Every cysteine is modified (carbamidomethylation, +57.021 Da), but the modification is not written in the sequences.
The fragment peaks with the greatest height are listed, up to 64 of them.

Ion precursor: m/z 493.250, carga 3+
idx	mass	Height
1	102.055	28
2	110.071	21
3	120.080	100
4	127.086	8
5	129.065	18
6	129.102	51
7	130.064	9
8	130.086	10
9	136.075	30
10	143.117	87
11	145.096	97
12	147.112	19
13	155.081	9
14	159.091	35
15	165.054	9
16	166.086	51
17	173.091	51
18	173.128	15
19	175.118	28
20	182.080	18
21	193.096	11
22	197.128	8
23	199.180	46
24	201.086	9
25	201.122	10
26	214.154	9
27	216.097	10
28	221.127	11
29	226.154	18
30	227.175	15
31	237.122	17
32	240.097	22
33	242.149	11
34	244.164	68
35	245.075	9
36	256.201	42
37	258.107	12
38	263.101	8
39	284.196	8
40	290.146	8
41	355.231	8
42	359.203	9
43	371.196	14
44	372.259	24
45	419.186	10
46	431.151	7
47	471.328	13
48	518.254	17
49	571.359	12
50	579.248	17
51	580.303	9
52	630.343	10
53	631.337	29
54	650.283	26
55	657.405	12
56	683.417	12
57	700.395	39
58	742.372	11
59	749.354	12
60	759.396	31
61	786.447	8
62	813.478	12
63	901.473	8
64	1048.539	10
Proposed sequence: TAEQFDEWVKPK (prob. 99%)
Formula: C68H100N16O21; Theoretical neutral mass: 1476.7249 Da; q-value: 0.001; Neutral mass: 1476.728 Da; Termini: one end was not made by the enzyme
Fragment annotation:
E immonium 102.06
F immonium 120.08
y1-H2O 129.10
y1-NH3 130.09
a2 145.10
y1 147.11
b2-H2O 155.08
W immonium 159.09
b2 173.09
y2-H2O 226.15
y2 244.16
y3-NH3 355.23
y3 372.26
int(DEW) 431.15
y4 471.33
y5 657.41
y6 786.45
y7 901.47
y8 1048.54

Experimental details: Proteolytic enzyme: trypsin. Spectra were acquired by HCD fragmentation.